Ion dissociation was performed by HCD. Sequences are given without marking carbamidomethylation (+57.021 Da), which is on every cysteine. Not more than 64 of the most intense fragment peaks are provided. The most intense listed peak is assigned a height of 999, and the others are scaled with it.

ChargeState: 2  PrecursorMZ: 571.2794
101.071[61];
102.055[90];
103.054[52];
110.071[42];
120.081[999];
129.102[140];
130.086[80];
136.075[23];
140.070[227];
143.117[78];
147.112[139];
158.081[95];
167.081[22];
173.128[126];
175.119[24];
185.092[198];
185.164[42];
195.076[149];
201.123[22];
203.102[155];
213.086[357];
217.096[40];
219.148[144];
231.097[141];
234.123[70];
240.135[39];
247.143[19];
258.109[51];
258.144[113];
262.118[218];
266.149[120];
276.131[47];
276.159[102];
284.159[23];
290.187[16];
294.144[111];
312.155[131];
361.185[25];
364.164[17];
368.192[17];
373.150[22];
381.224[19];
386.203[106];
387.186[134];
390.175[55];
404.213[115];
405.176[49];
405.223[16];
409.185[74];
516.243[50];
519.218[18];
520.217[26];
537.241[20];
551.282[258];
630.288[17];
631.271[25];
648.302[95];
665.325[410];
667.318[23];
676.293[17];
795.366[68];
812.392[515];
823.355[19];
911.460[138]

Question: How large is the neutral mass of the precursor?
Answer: 1140.544 Da; that is (m/z − 1.00728) times 2.

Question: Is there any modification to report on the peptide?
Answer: The answer is no.

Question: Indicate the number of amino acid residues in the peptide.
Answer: Its length is 9 residues.

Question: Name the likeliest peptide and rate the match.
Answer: ETVFNFQEK
How sure: 99%

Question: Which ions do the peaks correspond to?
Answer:
120.08,Imm-F
812.39,y6
665.33,y5
213.09,b2-H2O
551.28,y4
262.12,int. FN
203.10,a2
219.15,int. VF-CO
231.10,b2
129.10,y1-H2O
147.11,y1
911.46,y7
387.19,y3-NH3
312.16,b3-H2O
173.13,int. TV-CO
404.21,y3
258.14,y2-H2O
386.20,y3-H2O
648.30,y5-NH3
102.06,a1
130.09,y1-NH3
409.19,int. FNF
234.12,int. FN-CO
795.37,y6-NH3
101.07,Imm-Q
390.18,int. NFQ
258.11,int. QE
405.18,int. FQE
276.13,int. FQ
361.19,int. VFN
201.12,int. TV
537.24,int. FNFQ
247.14,int. VF
519.22,int. NFQE

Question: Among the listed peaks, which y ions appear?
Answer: y1, y3, y4, y5, y6 and y7.

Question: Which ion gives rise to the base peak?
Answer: That peak, m/z 120.081, is Imm-F: the immonium ion of phenylalanine.

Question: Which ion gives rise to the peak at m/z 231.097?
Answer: It is b2 at m/z 231.097: the first 2 residues (ET), charge 1+.